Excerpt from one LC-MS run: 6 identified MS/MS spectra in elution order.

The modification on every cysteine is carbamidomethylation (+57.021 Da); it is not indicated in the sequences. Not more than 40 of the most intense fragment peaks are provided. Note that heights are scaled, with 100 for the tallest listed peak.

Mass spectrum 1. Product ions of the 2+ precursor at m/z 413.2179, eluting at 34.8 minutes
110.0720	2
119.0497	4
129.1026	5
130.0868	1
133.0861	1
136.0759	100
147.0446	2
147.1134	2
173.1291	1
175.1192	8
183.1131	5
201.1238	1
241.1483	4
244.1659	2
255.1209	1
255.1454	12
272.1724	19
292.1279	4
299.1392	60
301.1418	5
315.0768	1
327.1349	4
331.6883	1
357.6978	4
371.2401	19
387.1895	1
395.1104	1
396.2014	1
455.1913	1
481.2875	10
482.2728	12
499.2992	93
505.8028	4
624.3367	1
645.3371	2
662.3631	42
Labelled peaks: 136.0759 immonium Y, 499.2992 y4, 299.1392 a2, 662.3631 y5, 371.2401 y3, 272.1724 y2, 255.1454 y2-NH3, 482.2728 y4-NH3, 481.2875 y4-H2O, 175.1192 y1, 327.1349 b2, 292.1279 int. YQ, 645.3371 y5-NH3, 455.1913 b3, 331.6883 y5^2
Top hit: YYQVPR (99%)
Bond coverage: 5 of 5
Observed mass: 824.421 Da

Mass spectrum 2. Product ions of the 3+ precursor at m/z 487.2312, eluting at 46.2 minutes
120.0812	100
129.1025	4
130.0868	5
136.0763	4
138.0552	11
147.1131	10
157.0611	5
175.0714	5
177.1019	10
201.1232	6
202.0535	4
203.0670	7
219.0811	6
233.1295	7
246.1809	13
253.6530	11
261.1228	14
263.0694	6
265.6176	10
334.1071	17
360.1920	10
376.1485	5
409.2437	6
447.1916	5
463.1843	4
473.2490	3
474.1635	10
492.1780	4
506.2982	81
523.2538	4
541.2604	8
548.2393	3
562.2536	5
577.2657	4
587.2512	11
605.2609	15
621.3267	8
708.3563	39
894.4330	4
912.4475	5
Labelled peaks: 120.0812 immonium F, 506.2982 y4, 708.3563 y6, 334.1071 b3, 605.2609 b6, 261.1228 int. PY, 246.1809 y2, 587.2512 b6-H2O, 253.6530 y4^2, 147.1131 y1, 360.1920 int. PYV, 541.2604 b6-CH4SO, 621.3267 y5, 203.0670 int. SD, 233.1295 int. PY-CO, 219.0811 b2, 409.2437 y3, 263.0694 int. M[Oxidation]D, 376.1485 int. DPY, 175.0714 int. SD-CO, 912.4475 y8, 447.1916 b4, 130.0868 y1-NH3, 129.1025 y1-H2O, 463.1843 int. SDPY, 577.2657 a6, 894.4330 y8-H2O, 136.0763 immonium Y, 548.2393 b5
Top hit: AM[Oxidation]DLTGFSDPYVK (99%)
Bond coverage: 11 of 12
Observed mass: 1458.672 Da

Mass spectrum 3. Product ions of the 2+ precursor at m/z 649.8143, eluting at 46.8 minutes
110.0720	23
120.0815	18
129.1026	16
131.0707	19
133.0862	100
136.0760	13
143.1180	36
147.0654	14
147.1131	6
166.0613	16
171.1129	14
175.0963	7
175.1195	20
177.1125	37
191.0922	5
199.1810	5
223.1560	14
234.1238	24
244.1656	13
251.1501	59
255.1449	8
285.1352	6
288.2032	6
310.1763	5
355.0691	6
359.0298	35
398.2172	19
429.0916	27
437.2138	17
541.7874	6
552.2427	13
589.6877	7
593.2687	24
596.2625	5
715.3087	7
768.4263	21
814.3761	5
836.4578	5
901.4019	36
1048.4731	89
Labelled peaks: 1048.4731 y8, 251.1501 b2, 901.4019 y7, 593.2687 y9^2, 110.0720 immonium H, 175.1195 y1, 398.2172 b3, 120.0815 immonium F, 437.2138 y3, 223.1560 a2, 136.0760 immonium Y, 552.2427 y4, 715.3087 y5, 285.1352 int. HF, 814.3761 y6
Top hit: LHFSVYDFDR (99%)
Bond coverage: 8 of 9
Observed mass: 1297.614 Da

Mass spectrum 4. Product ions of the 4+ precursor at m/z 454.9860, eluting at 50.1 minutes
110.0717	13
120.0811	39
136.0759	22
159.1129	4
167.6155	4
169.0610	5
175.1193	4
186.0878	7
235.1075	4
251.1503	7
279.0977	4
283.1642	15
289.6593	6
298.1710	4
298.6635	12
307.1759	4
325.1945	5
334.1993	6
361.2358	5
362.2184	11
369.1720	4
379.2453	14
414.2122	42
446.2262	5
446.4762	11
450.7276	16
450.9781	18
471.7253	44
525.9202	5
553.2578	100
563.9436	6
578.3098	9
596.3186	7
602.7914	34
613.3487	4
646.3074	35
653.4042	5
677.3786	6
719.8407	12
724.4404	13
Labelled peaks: 553.2578 y8^2, 471.7253 y7^2, 414.2122 y6^2, 120.0811 immonium F, 646.3074 y10^2, 602.7914 y9^2, 136.0759 immonium Y, 450.9781 prec-NH3^4 iso1, 450.7276 prec-NH3^4, 283.1642 y4^2, 379.2453 b3, 110.0717 immonium H, 298.6635 b5-NH3^2, 719.8407 y11^2, 362.2184 b3-NH3, 596.3186 b5-NH3, 251.1503 int. LH, 361.2358 b3-H2O, 525.9202 y12^3, 307.1759 b5^2, 613.3487 b5, 235.1075 int. FS, 279.0977 int. YD, 369.1720 y8^3, 298.1710 b5-H2O^2, 175.1193 y1
Top hit: KLHFSVYDFDRFSR (99%)
Bond coverage: 9 of 13
Observed mass: 1815.915 Da

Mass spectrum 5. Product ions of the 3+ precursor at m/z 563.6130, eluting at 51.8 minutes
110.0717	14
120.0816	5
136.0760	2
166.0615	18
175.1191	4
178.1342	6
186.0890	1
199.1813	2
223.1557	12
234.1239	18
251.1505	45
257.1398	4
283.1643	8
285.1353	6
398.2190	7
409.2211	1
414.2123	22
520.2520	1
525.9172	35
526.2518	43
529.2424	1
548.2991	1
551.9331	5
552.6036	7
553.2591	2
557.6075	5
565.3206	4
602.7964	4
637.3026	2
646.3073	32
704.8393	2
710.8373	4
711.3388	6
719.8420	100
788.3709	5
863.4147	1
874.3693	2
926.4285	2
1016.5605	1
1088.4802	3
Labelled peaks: 719.8420 y11^2, 251.1505 b2, 526.2518 y12^3 iso1, 525.9172 y12^3, 646.3073 y10^2, 414.2123 y6^2, 234.1239 b4-H2O^2, 110.0717 immonium H, 223.1557 a2, 283.1643 y4^2, 398.2190 b3, 285.1353 int. HF, 711.3388 y11-H2O^2 iso1, 120.0816 immonium F, 788.3709 y12^2, 557.6075 prec-H2O^3, 602.7964 y9^2, 565.3206 y4, 257.1398 int. HF-CO, 175.1191 y1, 710.8373 y11-H2O^2, 1088.4802 y8-NH3, 553.2591 y8^2, 136.0760 immonium Y, 637.3026 y10-H2O^2, 548.2991 y4-NH3, 409.2211 y3
Top hit: LHFSVYDFDRFSR (99%)
Bond coverage: 9 of 12
Observed mass: 1687.817 Da

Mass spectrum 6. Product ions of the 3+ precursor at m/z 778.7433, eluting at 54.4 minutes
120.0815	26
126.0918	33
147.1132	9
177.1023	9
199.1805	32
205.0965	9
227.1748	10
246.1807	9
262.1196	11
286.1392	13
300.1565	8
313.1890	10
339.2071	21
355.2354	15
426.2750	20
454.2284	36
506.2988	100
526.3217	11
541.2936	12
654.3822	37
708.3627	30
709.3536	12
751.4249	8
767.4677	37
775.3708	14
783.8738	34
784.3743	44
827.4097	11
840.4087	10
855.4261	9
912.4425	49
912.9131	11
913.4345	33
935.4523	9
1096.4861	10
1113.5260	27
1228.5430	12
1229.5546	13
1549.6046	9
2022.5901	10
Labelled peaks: 506.2988 y4, 912.4425 y8, 784.3743 y14^2, 767.4677 b7, 654.3822 b6, 199.1805 a2, 708.3627 y6, 1113.5260 y10, 120.0815 immonium F, 426.2750 b4, 355.2354 b3, 775.3708 y14-H2O^2, 1229.5546 y11 iso1, 1228.5430 y11, 227.1748 b2, 1096.4861 y10-NH3, 313.1890 int. LQA, 205.0965 int. GF, 177.1023 int. GF-CO, 147.1132 y1, 855.4261 y7, 246.1807 y2, 300.1565 int. ALD
Top hit: ILQALDLPAK[Carbamyl]DSNGFSDPYVK (99%)
Bond coverage: 13 of 20
Observed mass: 2333.208 Da

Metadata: The biological source of the sample is Homo sapiens. The digestion used trypsin. The experiment used HCD for fragmentation.